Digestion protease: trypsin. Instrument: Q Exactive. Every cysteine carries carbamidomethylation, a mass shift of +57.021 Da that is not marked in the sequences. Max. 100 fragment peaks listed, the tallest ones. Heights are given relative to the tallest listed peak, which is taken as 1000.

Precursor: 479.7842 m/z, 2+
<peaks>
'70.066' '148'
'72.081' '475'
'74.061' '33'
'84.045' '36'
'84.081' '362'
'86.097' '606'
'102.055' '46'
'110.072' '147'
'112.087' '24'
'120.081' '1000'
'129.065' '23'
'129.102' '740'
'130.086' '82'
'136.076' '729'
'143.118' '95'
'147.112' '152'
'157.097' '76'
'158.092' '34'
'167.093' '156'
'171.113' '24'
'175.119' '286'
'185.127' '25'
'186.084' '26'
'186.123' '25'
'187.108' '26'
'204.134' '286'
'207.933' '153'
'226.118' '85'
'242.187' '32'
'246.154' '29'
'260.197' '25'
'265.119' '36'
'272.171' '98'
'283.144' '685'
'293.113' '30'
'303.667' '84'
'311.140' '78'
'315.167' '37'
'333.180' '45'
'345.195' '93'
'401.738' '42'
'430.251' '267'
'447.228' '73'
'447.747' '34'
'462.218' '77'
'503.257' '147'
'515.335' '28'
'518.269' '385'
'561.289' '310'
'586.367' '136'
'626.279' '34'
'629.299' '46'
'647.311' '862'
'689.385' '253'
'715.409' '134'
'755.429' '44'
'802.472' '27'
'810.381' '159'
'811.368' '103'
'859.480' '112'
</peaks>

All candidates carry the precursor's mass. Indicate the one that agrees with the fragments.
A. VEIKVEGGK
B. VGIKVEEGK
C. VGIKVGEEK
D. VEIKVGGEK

B - VGIKVEEGK. For the b and y ions, the match counts are 5 for A, 13 for B, 10 for C and 4 for D.

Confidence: 0.99
Assigned peaks:
72.081 → imm. V
84.045 → imm. E-H2O
84.081 → imm. K-NH3
86.097 → imm. L/I
102.055 → imm. E
129.102 → a2
130.086 → y1-NH3
147.112 → y1
157.097 → b2
186.123 → y2-H2O
187.108 → y2-NH3
204.134 → y2
242.187 → a3
315.167 → y3-H2O
333.180 → y3
345.195 → y6++
401.738 → y7++
430.251 → y8++
462.218 → y4
561.289 → y5
689.385 → y6
755.429 → b7
802.472 → y7
859.480 → y8